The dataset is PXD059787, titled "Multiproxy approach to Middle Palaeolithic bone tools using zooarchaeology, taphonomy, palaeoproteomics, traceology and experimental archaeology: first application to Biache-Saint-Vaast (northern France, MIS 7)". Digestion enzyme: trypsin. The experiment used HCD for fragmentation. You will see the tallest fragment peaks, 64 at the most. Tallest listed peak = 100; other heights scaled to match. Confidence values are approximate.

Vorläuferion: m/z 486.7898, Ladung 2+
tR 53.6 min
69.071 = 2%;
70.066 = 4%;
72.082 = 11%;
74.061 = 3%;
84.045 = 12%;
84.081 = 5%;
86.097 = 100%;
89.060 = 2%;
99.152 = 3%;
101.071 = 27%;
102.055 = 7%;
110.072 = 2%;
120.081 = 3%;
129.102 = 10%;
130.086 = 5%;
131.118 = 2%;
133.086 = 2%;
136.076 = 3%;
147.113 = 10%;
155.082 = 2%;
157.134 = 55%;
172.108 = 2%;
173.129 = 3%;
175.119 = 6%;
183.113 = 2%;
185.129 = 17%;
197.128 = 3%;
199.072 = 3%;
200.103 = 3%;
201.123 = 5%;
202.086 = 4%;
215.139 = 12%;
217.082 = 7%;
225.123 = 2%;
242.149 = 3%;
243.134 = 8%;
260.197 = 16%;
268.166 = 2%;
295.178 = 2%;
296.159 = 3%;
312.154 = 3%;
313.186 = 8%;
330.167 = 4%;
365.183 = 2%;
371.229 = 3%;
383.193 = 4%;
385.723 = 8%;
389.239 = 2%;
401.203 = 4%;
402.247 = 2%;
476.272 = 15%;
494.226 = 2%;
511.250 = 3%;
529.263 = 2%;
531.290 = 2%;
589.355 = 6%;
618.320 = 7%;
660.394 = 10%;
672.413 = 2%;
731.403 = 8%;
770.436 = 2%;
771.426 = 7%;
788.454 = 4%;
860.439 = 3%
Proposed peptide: ALQAISELK
Posterior probability: 0.99
Elemental formula: C43H77N11O14
Precursor mass error: -0.1 ppm
Intensity explained: 81%
Bond coverage: 7 of 8
Residues the ladder does not order: A1-L2
Labelled peaks:
  84.05 imm. E-18
  84.08 imm. K-17
  86.10 imm. L/I
  101.07 imm. Q
  102.06 imm. E
  129.10 y1-18
  130.09 y1-17
  147.11 y1
  157.13 a2
  172.11 internal QA-28
  173.13 internal IS-28
  183.11 internal IS-18
  185.13 b2
  199.07 internal SE-18
  200.10 internal QA
  201.12 internal IS
  215.14 internal EL-28
  217.08 internal SE
  225.12 internal EL-18
  242.15 internal LQ
  243.13 internal EL
  260.20 y2
  295.18 y5^2
  296.16 b3-17
  312.15 internal ISE-18
  313.19 b3
  330.17 internal ISE
  371.23 y3-18
  385.72 y7-18^2
  389.24 y3
  401.20 internal AISE
  476.27 y4
  589.36 y5
  660.39 y6
  770.44 y7-18
  771.43 y7-17
  788.45 y7